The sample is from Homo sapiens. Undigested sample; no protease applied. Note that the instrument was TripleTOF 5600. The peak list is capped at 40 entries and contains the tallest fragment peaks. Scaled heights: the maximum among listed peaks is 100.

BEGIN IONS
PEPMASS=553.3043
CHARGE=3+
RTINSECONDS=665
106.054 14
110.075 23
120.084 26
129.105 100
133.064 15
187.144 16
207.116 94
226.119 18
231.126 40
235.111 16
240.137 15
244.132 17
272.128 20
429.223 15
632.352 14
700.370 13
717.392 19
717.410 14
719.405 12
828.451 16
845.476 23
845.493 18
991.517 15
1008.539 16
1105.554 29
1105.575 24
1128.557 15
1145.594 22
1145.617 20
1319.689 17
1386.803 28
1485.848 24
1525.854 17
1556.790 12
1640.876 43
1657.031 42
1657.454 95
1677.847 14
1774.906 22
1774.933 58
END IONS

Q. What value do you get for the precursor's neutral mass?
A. (m/z − 1.00728) × 3 = 1656.891 Da.

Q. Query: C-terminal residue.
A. Asparagine, N.

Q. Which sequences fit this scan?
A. GDVIKHYKIRSLDN (0.99)

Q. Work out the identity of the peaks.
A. {"a3": 244.132, "b3": 272.128, "internal KHY": 429.223, "b6-H2O": 632.352, "y6-NH3": 700.370, "y6": 717.392, "y7-NH3": 828.451, "y7": 845.476, "y8-NH3": 991.517, "y8": 1008.539, "y9": 1145.617, "y11": 1386.803, "y12": 1485.848, "b13": 1525.854}